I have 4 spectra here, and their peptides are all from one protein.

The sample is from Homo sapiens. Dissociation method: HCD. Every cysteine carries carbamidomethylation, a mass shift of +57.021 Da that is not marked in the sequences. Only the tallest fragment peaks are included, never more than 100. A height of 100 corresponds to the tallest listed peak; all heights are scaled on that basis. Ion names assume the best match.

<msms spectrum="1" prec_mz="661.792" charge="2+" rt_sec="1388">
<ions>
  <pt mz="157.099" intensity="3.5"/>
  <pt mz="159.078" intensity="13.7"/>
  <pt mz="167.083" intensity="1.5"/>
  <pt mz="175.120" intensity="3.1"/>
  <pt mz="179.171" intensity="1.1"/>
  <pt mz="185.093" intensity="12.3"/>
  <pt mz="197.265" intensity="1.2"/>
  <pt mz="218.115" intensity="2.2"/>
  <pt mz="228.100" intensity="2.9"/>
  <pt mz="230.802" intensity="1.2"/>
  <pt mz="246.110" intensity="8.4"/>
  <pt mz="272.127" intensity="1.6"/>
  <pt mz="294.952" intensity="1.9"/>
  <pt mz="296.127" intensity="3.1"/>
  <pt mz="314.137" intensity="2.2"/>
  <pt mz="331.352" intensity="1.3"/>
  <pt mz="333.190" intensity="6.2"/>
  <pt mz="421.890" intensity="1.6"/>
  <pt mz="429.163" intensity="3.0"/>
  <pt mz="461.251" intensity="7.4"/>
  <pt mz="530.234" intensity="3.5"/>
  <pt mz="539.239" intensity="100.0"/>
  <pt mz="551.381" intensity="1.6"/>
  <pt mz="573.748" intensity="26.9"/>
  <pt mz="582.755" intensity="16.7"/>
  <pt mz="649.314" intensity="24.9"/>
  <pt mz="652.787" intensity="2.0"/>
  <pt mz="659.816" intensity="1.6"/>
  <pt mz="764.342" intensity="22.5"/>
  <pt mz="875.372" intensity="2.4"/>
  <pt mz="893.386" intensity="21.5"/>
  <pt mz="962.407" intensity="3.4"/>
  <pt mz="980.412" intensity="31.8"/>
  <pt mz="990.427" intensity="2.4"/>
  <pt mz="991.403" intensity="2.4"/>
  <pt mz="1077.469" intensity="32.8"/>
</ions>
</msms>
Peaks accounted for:
157.099,internal-SP-CO
159.078,b2
167.083,internal-SP-H2O
175.120,y1
185.093,internal-SP
218.115,a3
228.100,b3-H2O
246.110,b3
272.127,internal-SPS
296.127,internal-PSE-H2O
314.137,internal-PSE
333.190,y3
429.163,internal-PSED
461.251,y4
530.234,y10-H2O^2
539.239,y10^2
573.748,y11-H2O^2
582.755,y11^2
649.314,y6
652.787,precursor-H2O^2
764.342,y7
875.372,y8-H2O
893.386,y8
962.407,y9-H2O
980.412,y9
1077.469,y10
Possible peptides: {"TGSPSEDGMQSAR": "very high"}

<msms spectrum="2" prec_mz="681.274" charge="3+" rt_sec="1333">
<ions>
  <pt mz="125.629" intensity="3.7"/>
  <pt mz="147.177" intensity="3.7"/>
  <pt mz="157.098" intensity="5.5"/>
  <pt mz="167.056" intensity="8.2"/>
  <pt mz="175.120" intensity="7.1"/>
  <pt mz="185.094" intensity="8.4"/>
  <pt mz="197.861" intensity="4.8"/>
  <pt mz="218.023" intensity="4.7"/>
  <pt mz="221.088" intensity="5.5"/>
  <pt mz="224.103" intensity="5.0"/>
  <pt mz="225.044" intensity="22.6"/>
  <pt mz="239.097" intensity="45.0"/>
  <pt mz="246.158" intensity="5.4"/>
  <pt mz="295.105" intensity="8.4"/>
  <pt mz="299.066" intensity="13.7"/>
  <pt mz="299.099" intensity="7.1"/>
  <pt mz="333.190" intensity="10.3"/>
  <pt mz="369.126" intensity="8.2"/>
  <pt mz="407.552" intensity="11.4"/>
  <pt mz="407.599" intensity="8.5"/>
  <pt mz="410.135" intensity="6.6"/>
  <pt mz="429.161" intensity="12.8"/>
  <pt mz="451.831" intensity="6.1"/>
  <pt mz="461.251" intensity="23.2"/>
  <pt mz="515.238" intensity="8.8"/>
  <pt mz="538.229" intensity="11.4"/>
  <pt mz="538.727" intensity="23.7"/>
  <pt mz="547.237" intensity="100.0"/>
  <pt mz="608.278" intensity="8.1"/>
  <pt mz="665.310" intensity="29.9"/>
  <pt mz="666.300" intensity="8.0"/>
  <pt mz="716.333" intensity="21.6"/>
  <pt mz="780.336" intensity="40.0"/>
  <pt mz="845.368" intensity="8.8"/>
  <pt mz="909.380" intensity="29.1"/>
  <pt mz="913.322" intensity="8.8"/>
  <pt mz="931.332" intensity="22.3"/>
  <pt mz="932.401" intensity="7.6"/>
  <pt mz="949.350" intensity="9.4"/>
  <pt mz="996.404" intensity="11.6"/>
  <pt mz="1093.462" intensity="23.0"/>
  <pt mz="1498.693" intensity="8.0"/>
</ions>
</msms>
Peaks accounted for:
157.098,internal-SP-CO
175.120,y1
185.094,internal-SP
246.158,y2
299.099,b4-H2O
333.190,y3
461.251,y4
515.238,y10-CH4SO^2
538.229,y10-H2O^2
538.727,y10-NH3^2
547.237,y10^2
608.278,y5
665.310,y6
716.333,y7-CH4SO
780.336,y7
909.380,y8
931.332,b10-H2O
949.350,b10
996.404,y9
1093.462,y10
Possible peptides: {"GGSDEEETGSPSEDGM[Oxidation]QSAR": "very high"}

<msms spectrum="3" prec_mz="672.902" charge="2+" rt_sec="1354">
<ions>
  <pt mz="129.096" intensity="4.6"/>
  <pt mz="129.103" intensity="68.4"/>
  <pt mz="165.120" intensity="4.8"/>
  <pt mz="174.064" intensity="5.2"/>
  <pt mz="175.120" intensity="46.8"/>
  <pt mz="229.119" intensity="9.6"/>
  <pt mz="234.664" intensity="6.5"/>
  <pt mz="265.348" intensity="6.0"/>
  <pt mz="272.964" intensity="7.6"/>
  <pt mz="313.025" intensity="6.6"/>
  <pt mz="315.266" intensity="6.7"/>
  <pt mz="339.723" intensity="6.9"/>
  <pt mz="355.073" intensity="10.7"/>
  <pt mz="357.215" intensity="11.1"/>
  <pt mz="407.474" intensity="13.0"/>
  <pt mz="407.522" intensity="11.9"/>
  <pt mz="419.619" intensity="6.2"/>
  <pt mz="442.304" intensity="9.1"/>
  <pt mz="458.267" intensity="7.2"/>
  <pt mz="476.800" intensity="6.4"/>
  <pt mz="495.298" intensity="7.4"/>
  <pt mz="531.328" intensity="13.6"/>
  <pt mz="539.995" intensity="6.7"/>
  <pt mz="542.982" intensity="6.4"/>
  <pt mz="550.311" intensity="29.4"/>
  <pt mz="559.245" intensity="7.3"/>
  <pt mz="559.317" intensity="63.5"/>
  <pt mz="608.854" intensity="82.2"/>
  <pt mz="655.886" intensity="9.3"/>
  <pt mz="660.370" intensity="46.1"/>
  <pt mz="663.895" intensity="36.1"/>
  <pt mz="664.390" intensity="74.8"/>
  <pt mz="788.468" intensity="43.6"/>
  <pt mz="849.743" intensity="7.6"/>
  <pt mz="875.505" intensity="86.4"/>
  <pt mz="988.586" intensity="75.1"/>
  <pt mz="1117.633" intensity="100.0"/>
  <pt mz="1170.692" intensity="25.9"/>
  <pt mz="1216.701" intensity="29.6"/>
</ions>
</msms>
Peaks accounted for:
175.120,y1
229.119,internal-VE
357.215,b3
458.267,internal-ELSK
531.328,y4
550.311,y9-H2O^2
559.317,y9^2
608.854,y10^2
660.370,y5
663.895,precursor-H2O^2
664.390,precursor-NH3^2
788.468,y6
875.505,y7
988.586,y8
1117.633,y9
1170.692,b10
1216.701,y10
Possible peptides: {"KVELSKEEVKR": "very high"}

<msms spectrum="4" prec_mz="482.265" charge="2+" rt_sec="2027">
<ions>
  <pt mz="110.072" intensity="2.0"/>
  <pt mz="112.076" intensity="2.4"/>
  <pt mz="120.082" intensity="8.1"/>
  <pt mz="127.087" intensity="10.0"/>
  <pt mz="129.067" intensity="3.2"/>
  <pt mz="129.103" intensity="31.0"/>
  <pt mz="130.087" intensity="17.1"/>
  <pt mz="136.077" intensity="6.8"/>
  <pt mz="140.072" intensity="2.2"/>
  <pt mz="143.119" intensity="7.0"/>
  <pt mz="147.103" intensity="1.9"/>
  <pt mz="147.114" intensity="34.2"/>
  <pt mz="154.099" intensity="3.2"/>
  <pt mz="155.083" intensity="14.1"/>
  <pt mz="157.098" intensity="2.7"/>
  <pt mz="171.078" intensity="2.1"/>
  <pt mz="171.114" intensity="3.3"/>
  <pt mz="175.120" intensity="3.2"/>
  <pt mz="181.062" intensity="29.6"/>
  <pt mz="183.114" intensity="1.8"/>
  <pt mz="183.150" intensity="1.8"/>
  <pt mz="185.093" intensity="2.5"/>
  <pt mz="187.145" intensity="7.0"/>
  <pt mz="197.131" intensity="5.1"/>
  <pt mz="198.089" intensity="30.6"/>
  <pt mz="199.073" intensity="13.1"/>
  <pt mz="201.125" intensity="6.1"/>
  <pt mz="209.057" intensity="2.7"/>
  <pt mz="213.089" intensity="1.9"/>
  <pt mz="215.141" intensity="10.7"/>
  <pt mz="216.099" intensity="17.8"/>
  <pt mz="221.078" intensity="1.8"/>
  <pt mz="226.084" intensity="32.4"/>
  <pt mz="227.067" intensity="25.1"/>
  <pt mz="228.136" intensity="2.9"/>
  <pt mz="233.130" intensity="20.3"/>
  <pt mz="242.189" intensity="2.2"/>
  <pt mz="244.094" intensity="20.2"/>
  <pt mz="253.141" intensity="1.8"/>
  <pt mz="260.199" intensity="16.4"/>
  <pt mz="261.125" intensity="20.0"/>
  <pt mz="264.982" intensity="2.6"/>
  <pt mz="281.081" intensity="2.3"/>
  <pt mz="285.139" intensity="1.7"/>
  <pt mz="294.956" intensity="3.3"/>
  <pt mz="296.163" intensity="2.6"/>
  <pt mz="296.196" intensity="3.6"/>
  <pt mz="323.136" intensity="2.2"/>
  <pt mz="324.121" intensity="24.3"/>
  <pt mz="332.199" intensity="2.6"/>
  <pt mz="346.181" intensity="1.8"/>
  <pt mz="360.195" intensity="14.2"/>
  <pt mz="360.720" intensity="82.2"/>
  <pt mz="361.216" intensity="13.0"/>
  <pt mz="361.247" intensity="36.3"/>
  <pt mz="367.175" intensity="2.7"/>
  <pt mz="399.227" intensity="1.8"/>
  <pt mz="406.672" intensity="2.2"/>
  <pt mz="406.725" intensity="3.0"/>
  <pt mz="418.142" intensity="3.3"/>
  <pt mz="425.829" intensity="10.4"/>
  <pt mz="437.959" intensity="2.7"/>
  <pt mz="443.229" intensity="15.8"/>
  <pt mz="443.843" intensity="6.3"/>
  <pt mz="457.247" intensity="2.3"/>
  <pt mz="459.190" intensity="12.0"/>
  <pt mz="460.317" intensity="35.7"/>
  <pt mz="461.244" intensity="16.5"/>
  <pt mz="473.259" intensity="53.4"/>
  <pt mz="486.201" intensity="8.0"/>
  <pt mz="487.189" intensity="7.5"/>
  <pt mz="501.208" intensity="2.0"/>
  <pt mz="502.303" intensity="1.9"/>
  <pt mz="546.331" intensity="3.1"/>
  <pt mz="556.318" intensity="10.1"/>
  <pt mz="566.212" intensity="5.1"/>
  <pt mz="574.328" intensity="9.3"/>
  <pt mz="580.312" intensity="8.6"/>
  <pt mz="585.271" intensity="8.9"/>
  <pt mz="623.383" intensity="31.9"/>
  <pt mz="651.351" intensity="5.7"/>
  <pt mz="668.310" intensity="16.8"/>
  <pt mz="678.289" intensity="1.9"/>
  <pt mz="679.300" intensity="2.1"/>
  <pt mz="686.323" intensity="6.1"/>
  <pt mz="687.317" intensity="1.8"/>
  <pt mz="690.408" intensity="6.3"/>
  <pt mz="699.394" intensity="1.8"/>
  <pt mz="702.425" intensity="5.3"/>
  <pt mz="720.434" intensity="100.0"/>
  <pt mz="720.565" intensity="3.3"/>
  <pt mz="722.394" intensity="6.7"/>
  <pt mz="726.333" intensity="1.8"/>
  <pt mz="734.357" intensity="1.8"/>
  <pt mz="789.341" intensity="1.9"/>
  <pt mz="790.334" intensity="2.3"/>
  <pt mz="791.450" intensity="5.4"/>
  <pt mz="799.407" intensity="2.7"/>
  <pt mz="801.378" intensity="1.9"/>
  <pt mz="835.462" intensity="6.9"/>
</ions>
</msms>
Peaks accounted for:
129.103,y1-H2O
130.087,y1-NH3
136.077,imm(Y)
147.114,y1
183.114,internal-VT-H2O
185.093,internal-DP-CO
187.145,internal-TL-CO
197.131,internal-TL-H2O
201.125,internal-VT
213.089,internal-DP
215.141,internal-TL
216.099,a2
226.084,b2-H2O
227.067,b2-NH3
233.130,internal-PY-CO
242.189,y2-H2O
244.094,b2
260.199,y2
261.125,internal-PY
323.136,b3-H2O
324.121,b3-NH3
360.195,internal-PYV
360.720,y6^2
361.247,y3
460.317,y4
461.244,internal-PYVT
473.259,precursor-H2O^2
486.201,b4-H2O
487.189,b4-NH3
574.328,internal-PYVTL
585.271,b5-H2O
623.383,y5
686.323,b6-H2O
702.425,y6-H2O
720.434,y6
799.407,b7-H2O
835.462,y7
Possible peptides: {"QDPYVTLK": "very high"}

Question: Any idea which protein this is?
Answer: Periodic tryptophan protein 1 homolog (PWP1, Q13610).

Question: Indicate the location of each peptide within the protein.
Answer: KVELSKEEVKR (24-34), GGSDEEETGSPSEDGMQSAR (48-67), TGSPSEDGMQSAR (55-67), QDPYVTLK (126-133).

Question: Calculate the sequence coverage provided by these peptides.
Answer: Residue count: 39 covered of 501 total (8%).